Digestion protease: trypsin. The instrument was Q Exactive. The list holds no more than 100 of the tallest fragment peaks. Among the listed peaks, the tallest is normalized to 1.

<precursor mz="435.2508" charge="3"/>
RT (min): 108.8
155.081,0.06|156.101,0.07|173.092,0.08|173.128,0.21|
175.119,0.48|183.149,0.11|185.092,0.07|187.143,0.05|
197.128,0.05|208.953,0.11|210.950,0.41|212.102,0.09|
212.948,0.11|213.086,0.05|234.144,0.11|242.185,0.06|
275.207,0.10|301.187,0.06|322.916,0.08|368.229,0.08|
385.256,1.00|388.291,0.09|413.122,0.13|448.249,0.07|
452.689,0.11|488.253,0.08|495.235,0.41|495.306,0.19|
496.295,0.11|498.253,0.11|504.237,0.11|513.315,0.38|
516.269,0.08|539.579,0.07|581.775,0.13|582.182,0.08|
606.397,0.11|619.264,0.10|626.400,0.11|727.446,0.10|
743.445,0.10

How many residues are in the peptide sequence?
The peptide has 12 residues.

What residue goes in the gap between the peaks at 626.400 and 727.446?
The match is threonine (T): gap 101.046, residue mass 101.048.

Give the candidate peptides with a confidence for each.
ATGVFTTLQPLR
Reliability: secure, 99%

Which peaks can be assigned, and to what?
155.081 → b2-H2O+
173.092 → b2+
175.119 → y1+
212.102 → b3-H2O+
368.229 → y3-NH3+
385.256 → y3+
495.306 → y4-H2O+
513.315 → y4+
626.400 → y5+
727.446 → y6+

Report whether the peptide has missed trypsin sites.
Missed cleavages: none.

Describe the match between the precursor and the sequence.
A theoretical m/z of 435.2505 puts the error at +0.8 ppm.

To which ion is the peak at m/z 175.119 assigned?
The ion y1+ gives the peak at m/z 175.119; it corresponds to the last residue (R), charge 1+.